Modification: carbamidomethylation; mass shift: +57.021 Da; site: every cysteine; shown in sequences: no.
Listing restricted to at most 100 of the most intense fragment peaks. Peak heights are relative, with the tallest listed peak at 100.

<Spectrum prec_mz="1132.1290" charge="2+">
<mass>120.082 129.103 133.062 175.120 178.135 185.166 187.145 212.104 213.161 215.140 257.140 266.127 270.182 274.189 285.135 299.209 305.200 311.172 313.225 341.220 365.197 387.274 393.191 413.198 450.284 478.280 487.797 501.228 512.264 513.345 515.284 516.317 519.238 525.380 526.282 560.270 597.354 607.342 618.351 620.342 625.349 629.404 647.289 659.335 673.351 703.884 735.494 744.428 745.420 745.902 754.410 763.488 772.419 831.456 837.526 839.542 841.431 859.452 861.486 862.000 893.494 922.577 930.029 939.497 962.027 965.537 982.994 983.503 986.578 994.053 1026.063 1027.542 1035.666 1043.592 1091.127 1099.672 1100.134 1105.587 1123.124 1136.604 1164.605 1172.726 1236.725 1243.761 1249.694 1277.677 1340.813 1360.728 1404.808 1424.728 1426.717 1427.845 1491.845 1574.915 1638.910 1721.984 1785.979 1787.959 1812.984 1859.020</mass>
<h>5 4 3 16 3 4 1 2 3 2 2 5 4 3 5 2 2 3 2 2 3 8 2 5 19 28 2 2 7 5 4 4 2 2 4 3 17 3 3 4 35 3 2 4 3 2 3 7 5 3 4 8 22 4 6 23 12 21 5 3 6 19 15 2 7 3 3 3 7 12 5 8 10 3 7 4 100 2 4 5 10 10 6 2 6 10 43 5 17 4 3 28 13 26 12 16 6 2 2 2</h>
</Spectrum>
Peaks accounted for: {"y1": 175.120, "y2": 274.189, "y3": 387.274, "y4": 516.317, "y5": 629.404, "y7": 839.542, "y8": 986.578, "y9": 1099.672, "y10": 1236.725, "y12": 1404.808, "y13": 1491.845, "y14": 1638.910, "y15": 1785.979, "y15^2+": 893.494, "y16^2+": 962.027, "y18^2+": 1026.063, "b2": 213.161, "b3": 270.182, "b4": 341.220, "b5": 478.280, "b6": 625.349, "b7": 772.419, "b8": 859.452, "b10": 1027.542, "b11": 1164.605, "b12": 1277.677, "b13": 1424.728, "y8-CH4SO": 922.577, "y9-CH4SO": 1035.666, "y10-CH4SO": 1172.726, "y11-CH4SO": 1243.761, "y12-CH4SO": 1340.813, "y13-CH4SO": 1427.845, "y14-CH4SO": 1574.915, "y15-CH4SO": 1721.984, "y16-CH4SO^2+": 930.029, "y18-CH4SO^2+": 994.053, "b6-H2O": 607.342, "b7-H2O": 754.410, "b8-H2O": 841.431, "b13-CH4SO": 1360.728, "b17-CH4SO": 1812.984, "a2": 185.166, "a4": 313.225, "a5": 450.284, "a6": 597.354, "a7": 744.428, "a8": 831.456, "a11": 1136.604, "a12": 1249.694, "prec-CH4SO^2+": 1100.134, "prec-H2O^2+": 1123.124, "internal GAH": 266.127, "internal VGAH": 365.197, "internal SPAH": 393.191, "internal GAHF": 413.198, "internal HFFS": 519.238, "immonium F": 120.082}
Putative peptide: IVGAHFFSPAHLM(+15.99)PLLEIVR
P(correct): 50%
Alternative assignments: IVGAHFFSPAHIM(+15.99)PLLEIVR (prob. 50%)
Observed mass: 2262.243 Da

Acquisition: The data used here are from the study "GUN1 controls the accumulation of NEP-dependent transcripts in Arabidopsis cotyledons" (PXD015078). The sample analysed here came from Arabidopsis thaliana. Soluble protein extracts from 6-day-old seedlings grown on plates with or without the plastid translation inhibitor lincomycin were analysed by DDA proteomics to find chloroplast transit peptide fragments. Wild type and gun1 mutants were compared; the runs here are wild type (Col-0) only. The sample: strain: Col-0; genotype: wild type; material: seedlings (cotyledons); treatment: lincomycin; time: 6 days after sowing; extract: soluble protein fraction. The protease used was trypsin. Instrument = Q Exactive.